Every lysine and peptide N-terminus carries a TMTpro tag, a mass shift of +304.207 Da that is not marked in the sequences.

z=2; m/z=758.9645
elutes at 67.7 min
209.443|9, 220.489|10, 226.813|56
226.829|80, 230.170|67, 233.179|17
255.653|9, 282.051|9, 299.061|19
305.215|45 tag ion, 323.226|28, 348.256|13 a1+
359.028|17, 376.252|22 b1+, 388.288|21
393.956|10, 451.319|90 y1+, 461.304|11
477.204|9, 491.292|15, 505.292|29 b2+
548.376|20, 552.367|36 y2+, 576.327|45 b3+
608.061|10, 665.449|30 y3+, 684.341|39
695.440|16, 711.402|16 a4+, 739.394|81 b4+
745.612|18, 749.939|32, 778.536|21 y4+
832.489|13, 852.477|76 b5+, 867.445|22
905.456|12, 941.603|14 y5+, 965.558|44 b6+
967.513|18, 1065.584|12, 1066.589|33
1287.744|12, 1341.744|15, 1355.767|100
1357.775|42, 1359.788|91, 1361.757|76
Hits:
  AEAYILTK	99%
Calculated monoisotopic mass: 1515.9158 Da | Explained intensity: 37% | Source protein: Elongation factor Tu (tuf, Q6MJ00) | Position in protein: 309-316 | Measured neutral mass: 1515.914 Da

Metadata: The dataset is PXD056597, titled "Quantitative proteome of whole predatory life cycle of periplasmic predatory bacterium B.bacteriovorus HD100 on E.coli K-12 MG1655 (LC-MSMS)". Source species: Bdellovibrio bacteriovorus HD100. Sample conditions: strain: HD100 and K-12 MG1655; material: cell pellet; genotype: wild type; medium: Ca/HEPES buffer. The enzyme used for digestion was trypsin. Recorded on Orbitrap Fusion Lumos.